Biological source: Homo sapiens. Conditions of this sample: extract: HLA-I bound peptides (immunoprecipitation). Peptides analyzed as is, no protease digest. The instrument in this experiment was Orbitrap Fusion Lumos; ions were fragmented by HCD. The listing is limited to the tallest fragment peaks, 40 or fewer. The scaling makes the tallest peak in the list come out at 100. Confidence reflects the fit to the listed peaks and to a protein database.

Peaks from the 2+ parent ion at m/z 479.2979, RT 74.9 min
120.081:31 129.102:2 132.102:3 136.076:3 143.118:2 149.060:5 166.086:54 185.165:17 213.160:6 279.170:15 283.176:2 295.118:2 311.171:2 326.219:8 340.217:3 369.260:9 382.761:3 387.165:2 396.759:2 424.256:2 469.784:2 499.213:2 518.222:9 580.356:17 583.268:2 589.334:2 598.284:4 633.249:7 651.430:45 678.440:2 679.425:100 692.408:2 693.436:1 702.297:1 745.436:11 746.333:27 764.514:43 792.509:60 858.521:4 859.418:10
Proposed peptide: VLRPGGVLF
Certainty: 99%
Calculated mass: 956.5807 Da; Mass error: +0.5 ppm; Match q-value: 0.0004; Source protein: Thiol S-methyltransferase TMT1B (TMT1B, Q6UX53); Observed mass: 956.581 Da; Order not shown by the fragments: P4-G6
Peak identities:
- 120.081: immonium F
- 166.086: y1+
- 185.165: a2+
- 213.160: b2+
- 279.170: y2+
- 311.171: int PGGV
- 340.217: b7++
- 369.260: b3+
- 396.759: b8++
- 424.256: int PGGVL
- 580.356: b6+
- 589.334: y6+
- 651.430: a7+
- 679.425: b7+
- 745.436: y7+
- 764.514: a8+
- 792.509: b8+
- 858.521: y8+